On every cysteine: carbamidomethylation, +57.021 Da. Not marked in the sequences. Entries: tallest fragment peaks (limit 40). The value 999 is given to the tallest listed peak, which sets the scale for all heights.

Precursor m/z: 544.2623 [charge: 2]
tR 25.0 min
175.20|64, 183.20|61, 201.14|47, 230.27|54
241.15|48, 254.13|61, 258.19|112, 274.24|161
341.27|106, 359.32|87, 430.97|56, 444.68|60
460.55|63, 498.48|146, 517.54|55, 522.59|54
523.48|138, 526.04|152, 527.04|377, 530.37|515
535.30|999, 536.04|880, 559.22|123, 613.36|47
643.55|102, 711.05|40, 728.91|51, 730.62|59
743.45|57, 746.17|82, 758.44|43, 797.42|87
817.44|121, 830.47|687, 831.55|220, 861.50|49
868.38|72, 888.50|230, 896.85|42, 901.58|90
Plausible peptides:
1) WASN(-nh3)GETALR [likely, 70%]
2) none of these [unlikely, 30%]
Identified fragments:
175.20: y1
359.32: y3
460.55: y4
743.45: y7
830.47: y8
901.58: y9
258.19: b2
341.27: y3-H2O
241.15: b2-NH3
230.27: a2
535.30: precursor-H2O 2+
831.55: y8 M+1

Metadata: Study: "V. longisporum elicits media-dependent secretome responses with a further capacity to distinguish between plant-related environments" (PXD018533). The analysed material came from Verticillium longisporum. Sample details: strain: Vl43; material: culture supernatant (exoproteome); medium: simulated xylem medium; time: 4 days in test medium after 4 days pre-culture. The peptides come from proteins digested with trypsin. Instrument: LTQ Orbitrap Velos; fragmentation: CID. Fragment m/z values are accurate only to about 0.5.